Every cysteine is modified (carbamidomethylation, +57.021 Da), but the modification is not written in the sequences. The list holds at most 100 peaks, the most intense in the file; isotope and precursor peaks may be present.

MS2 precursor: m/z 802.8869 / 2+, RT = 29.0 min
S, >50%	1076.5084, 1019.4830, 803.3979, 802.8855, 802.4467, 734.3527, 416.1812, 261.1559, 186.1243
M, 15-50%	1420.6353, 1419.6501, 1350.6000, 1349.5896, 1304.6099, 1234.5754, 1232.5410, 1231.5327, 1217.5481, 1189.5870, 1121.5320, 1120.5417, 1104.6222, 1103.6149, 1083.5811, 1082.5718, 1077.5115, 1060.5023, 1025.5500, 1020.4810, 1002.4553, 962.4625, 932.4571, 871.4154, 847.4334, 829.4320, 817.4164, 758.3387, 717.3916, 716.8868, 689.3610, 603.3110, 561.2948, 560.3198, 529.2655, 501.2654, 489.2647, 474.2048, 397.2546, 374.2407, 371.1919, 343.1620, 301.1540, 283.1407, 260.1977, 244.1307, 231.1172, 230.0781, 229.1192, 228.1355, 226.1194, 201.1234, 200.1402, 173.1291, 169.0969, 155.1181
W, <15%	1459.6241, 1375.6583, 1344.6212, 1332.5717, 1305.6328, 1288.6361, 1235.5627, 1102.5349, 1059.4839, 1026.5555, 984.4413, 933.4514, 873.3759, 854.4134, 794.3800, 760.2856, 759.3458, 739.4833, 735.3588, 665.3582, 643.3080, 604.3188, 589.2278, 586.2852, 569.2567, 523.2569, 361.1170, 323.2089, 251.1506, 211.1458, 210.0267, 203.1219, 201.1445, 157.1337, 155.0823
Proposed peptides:
1. GKDDINDIMNDLNK 99%
Modified residues: none
Monoisotopic mass: 1603.7512 Da
Matched intensity: 50%
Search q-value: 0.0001
Observed mass: 1603.759 Da
Residues whose order the peaks leave open: G1-K2, N13-K14
Ions assigned: 261.1559 y_2, 374.2407 y_3, 489.2647 y_4, 603.3110 y_5, 734.3527 y_6, 847.4334 y_7, 962.4625 y_8, 1076.5084 y_9, 1189.5870 y_10, 1304.6099 y_11, 1419.6501 y_12, 186.1243 b_2, 301.1540 b_3, 416.1812 b_4, 529.2655 b_5, 643.3080 b_6, 758.3387 b_7, 871.4154 b_8, 1002.4553 b_9, 1231.5327 b_11, 1344.6212 b_12, 244.1307 y_2-NH3, 586.2852 y_5-NH3, 829.4320 y_7-H2O, 1059.4839 y_9-NH3, 169.0969 b_2-NH3, 283.1407 b_3-H2O, 984.4413 b_9-H2O, 501.2654 a_5, 794.3800 precursor-NH3^2+, 802.8855 precursor^2+, 200.1402 internal-IN-CO, 201.1234 internal-DI-CO, 228.1355 internal-IN, 229.1192 internal-DI, 230.0781 internal-ND, 343.1620 internal-DIN, 361.1170 internal-MND, 474.2048 internal-NDIM, 604.3188 y_5 13C, 735.3588 y_6 13C, 759.3458 b_7 13C, 1077.5115 y_9 13C, 1232.5410 b_11 13C

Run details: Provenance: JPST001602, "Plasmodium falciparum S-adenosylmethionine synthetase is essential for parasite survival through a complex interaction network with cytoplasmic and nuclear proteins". The sample: organism: Plasmodium falciparum; strain: NF54; extract: streptavidin pull-down of biotinylated proteins; method: nanoLC-MS/MS Orbitrap Exploris 480 DDA positive mode. Digestion enzyme: trypsin. The fragments were produced by HCD.